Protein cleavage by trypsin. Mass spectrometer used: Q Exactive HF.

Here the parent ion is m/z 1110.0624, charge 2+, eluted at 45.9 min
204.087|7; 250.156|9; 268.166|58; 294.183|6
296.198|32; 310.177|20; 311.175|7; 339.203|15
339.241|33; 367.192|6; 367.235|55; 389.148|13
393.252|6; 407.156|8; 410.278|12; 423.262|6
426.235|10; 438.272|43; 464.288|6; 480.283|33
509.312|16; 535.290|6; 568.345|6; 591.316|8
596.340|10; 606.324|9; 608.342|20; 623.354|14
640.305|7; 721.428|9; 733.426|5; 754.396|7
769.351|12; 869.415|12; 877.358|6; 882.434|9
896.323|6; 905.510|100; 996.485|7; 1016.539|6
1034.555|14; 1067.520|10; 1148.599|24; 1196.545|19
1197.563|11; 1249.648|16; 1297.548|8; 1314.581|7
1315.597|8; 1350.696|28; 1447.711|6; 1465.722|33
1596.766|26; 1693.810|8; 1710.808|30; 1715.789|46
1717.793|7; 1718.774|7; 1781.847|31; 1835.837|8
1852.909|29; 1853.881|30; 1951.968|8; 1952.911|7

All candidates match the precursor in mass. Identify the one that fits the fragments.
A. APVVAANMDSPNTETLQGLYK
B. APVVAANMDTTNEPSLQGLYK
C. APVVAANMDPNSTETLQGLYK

Best fit: B

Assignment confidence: 0.99
Peak identities: b3-H2O+ at 250.156 | b3+ at 268.166 | int(PVV) at 296.198 | y2+ at 310.177 | a4+ at 339.241 | b4+ at 367.235 | a5+ at 410.278 | y3+ at 423.262 | int(PSLQ) at 426.235 | b5+ at 438.272 | y4+ at 480.283 | b6+ at 509.312 | y5-NH3+ at 591.316 | int(PSLQGL) at 596.340 | b7-NH3+ at 606.324 | y5+ at 608.342 | b7+ at 623.354 | y6+ at 721.428 | b8+ at 754.396 | b9+ at 869.415 | y8+ at 905.510 | y9-H2O+ at 1016.539 | y9+ at 1034.555 | y10+ at 1148.599 | y11+ at 1249.648 | y12+ at 1350.696 | y13-H2O+ at 1447.711 | y13+ at 1465.722 | y14+ at 1596.766 | y15+ at 1710.808 | y16+ at 1781.847 | y18+ at 1951.968